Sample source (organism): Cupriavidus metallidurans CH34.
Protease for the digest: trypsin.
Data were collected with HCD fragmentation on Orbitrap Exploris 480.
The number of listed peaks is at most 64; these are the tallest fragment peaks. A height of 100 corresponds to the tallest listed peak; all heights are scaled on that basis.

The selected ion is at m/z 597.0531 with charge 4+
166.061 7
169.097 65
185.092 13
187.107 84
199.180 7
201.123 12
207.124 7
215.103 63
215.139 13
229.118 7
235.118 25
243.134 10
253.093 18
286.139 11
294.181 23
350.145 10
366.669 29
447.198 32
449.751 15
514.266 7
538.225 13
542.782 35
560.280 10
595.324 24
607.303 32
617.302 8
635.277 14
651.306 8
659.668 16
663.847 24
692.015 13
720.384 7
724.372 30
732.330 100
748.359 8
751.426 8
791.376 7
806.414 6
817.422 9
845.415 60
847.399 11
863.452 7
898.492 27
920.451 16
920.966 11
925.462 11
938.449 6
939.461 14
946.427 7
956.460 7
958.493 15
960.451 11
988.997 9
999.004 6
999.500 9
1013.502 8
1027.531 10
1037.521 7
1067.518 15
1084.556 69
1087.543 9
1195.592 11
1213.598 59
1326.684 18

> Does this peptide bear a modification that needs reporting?
None.

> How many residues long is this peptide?
It contains 21 residues.

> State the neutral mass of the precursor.
2384.183 Da, which is the difference m/z − 1.00728 multiplied by 4.

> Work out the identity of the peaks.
{"187.107": "a2", "201.123": "int(DL-CO)", "207.124": "int(PH-CO)", "215.103": "b2", "215.139": "int(LE-CO)", "229.118": "int(DL)", "235.118": "int(PH)", "243.134": "int(LE)", "253.093": "int(HD)", "286.139": "int(DLG)", "294.181": "y2", "350.145": "int(PHD)", "447.198": "int(DPPH)", "449.751": "y7++", "514.266": "y8++", "542.782": "y9++", "560.280": "int(PPHDL)", "595.324": "y5", "607.303": "y10++", "617.302": "int(PPHDLG)", "635.277": "int(PHDLGD)", "659.668": "y17+++", "663.847": "y11++", "692.015": "y18+++", "720.384": "y12++", "724.372": "y19+++", "751.426": "y6", "806.414": "y14++", "898.492": "y7", "946.427": "b9", "988.997": "y17++", "1027.531": "y8", "1037.521": "y18++", "1084.556": "y9", "1195.592": "y10-H2O", "1213.598": "y10", "1326.684": "y11"}

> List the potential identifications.
- VDPPHDLGDILEGEFRPGFFK 0.99

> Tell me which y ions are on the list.
y2, y5, y6, y7, y8, y9, y10, y11, y12, y14, y17, y18 and y19.

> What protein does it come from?
Pantothenate synthetase (panC, Q1LJM9), residues 103 to 123.

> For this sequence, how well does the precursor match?
A theoretical m/z of 597.0523 puts the error at +1.3 ppm.